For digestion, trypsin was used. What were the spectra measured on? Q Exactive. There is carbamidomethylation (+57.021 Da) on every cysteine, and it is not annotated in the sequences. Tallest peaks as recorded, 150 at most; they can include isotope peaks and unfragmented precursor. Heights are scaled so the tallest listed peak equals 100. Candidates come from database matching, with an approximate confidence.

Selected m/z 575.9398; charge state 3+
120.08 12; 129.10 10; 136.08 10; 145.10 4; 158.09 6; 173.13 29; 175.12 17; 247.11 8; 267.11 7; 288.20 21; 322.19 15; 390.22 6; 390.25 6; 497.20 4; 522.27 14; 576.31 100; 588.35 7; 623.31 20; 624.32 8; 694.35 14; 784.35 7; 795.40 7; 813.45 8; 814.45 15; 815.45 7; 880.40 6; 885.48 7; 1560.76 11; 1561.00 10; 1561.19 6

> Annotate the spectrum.
175.12	y_1 +R
322.19	y_2 +F
522.27	y_4 +AE
623.31	y_5 +T
694.35	y_6 +A
795.40	y_7 +T
784.35	b_7
158.09	y_1-17
173.13	a_2
267.11	int(EH)
497.20	int(TEHE)
120.08	immonium F
624.32	y_5 iso1

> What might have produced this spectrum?
SITEHESFTATAEFR (very strong)

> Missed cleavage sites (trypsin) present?
No missed sites.

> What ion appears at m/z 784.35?
The identity of the m/z 784.35 peak is b_7: the first 7 residues (SITEHES), charge 1+.

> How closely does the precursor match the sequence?
Error -1.7 ppm vs. calculated m/z 575.9408.